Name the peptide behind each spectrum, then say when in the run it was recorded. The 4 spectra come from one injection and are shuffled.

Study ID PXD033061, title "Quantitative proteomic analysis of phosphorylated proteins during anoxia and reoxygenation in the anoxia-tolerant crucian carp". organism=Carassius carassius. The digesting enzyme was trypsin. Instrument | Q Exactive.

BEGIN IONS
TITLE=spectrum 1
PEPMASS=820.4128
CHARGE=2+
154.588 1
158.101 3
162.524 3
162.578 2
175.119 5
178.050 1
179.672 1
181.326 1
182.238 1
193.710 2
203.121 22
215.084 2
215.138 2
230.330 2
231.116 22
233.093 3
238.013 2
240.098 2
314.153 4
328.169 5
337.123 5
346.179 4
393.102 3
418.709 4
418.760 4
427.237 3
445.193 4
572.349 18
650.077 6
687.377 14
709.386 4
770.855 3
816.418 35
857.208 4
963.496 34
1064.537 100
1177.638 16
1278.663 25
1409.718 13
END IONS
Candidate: MVMTLTFEDVQAVR
Probability correct: 0.99
Ions assigned: 175.12 y1; 572.35 y5; 687.38 y6; 816.42 y7; 963.50 y8; 1064.54 y9; 1177.64 y10; 1278.66 y11; 1409.72 y12; 231.12 b2; 445.19 b4-H2O; 203.12 a2; 215.14 internal TL; 328.17 internal MTL-H2O; 346.18 internal MTL
Recorded at 121.1 min

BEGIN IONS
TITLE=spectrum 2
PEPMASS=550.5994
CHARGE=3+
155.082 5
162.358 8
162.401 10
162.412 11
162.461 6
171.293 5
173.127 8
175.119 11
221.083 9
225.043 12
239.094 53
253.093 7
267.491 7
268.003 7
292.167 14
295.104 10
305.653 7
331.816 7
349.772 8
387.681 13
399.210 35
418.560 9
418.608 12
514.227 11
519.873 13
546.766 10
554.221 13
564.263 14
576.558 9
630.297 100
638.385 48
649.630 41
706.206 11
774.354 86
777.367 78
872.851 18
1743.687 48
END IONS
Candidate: NRFPDFVPYDHSR
Probability correct: 0.99
Ions assigned: 175.12 y1; 399.21 y3; 774.35 y6; 387.68 y6^2; 630.30 b5; 777.37 b6; 253.09 internal DH
Recorded at 60.9 min

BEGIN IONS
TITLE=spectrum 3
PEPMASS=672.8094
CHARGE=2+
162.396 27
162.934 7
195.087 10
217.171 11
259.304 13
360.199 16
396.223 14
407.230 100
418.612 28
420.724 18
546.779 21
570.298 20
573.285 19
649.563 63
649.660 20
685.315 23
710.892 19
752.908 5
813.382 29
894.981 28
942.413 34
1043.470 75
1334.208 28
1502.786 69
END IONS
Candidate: GLMTEQDYPYK
Probability correct: 0.99
Ions assigned: 407.23 y3; 570.30 y4; 685.32 y5; 813.38 y6; 942.41 y7; 1043.47 y8
Recorded at 59.2 min

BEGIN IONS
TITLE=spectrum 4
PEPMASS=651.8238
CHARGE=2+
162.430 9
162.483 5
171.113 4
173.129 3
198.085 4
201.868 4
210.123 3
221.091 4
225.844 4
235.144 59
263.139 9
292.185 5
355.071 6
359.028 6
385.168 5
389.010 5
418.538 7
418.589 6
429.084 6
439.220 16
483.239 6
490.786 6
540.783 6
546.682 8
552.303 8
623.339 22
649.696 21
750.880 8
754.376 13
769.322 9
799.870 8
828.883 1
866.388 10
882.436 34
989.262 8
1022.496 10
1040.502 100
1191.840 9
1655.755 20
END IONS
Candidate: VYGTGAMALYEK
Probability correct: 0.99
Ions assigned: 439.22 y3; 552.30 y4; 623.34 y5; 754.38 y6; 882.44 y8; 1040.50 y10; 263.14 b2; 483.24 y9-H2O^2; 1022.50 y10-H2O; 235.14 a2; 221.09 internal YG
Recorded at 66.0 min